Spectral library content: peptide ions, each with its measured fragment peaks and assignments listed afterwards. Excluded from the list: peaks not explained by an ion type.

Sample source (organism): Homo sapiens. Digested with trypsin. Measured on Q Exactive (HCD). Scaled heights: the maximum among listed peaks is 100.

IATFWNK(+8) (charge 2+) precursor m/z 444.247
774.404 61 y6
756.395 26 y6-H2O
703.367 65 y5
602.319 21 y4
455.251 60 y3
438.225 9 y3-NH3
334.154 8 internal FW
306.160 7 internal FW-CO
301.130 17 internal WN
269.170 70 y2
252.146 9 y2-NH3
249.123 11 internal TF
221.129 27 internal TF-CO
185.128 54 b2
159.092 55 W immonium
157.134 100 a2
155.128 23 y1
137.117 37 y1-H2O
120.081 64 F immonium
ID confidence: 99%